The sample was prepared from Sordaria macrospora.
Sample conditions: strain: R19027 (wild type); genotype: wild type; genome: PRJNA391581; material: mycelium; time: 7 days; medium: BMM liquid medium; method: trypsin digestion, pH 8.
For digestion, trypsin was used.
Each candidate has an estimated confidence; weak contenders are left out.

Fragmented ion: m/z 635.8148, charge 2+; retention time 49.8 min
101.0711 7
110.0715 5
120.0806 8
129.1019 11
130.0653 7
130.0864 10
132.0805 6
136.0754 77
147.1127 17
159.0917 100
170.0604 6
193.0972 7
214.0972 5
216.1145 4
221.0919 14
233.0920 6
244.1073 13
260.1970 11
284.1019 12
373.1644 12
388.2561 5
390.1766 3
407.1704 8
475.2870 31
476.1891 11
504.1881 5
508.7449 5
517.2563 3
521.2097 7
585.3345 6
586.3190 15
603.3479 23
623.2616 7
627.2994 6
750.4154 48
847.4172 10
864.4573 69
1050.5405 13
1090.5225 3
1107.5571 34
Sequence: YGWNFQSQIK
Certainty: 0.99
Modified residues: none
Elemental formula: C60H83N15O16
Calculated mass: 1269.6142 Da
Error: +0.6 ppm
Matched intensity: 86%
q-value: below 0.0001
Order not shown by the fragments: none
Matched peaks: imm(Q) = 101.0711 | imm(F) = 120.0806 | y1-H2O = 129.1019 | y1-NH3 = 130.0864 | imm(Y) = 136.0754 | y1 = 147.1127 | imm(W) = 159.0917 | a2 = 193.0972 | internal-GW-CO = 216.1145 | b2 = 221.0919 | internal-GW = 244.1073 | y2 = 260.1970 | y3 = 388.2561 | internal-NFQ = 390.1766 | b3 = 407.1704 | y4 = 475.2870 | b4-NH3 = 504.1881 | y8-NH3^2 = 517.2563 | b4 = 521.2097 | y5-H2O = 585.3345 | y5-NH3 = 586.3190 | y5 = 603.3479 | precursor-NH3^2 = 627.2994 | y6 = 750.4154 | y7 = 864.4573 | y8 = 1050.5405 | y9-NH3 = 1090.5225 | y9 = 1107.5571